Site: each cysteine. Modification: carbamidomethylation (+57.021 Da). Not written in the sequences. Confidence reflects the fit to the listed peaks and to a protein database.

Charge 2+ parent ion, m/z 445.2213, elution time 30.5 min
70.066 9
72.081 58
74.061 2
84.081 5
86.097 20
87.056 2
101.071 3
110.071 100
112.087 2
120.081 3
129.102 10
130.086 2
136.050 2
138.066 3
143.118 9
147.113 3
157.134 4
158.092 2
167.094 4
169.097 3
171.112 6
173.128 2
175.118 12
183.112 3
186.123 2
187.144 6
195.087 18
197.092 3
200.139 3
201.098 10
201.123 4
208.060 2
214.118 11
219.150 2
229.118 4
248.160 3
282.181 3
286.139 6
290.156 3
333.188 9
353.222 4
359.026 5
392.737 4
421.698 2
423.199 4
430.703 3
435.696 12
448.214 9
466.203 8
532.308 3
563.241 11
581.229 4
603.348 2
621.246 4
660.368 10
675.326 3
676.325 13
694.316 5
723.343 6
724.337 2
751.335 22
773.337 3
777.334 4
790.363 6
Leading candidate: VNLDDTGR (confident, 99%)
PTMs: none; Mass error: -2.3 ppm; Backbone bonds with an ion: 6 of 7; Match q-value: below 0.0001; Source protein: Phosphoglycerate mutase (RAM_23610, A0A9R0NYZ6); Protein positions: 27-34; Species: Amycolatopsis mediterranei; Measured neutral mass: 888.428 Da; Order not shown by the fragments: T6-G7
Peak identities:
175.118: y1
333.188: y3
448.214: y4
563.241: y5
676.325: y6
790.363: y7
214.118: b2
158.092: y1-NH3
773.337: y7-NH3
197.092: b2-NH3
186.123: a2
72.081: imm(V)
74.061: imm(T)
86.097: imm(L/I)
87.056: imm(N)
112.087: imm(R-NH3)

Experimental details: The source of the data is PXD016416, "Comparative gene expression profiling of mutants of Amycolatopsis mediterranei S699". Sampled organism(s): Amycolatopsis mediterranei S699. Sample details: material: cells. Enzyme: trypsin. MS/MS acquired on Q Exactive.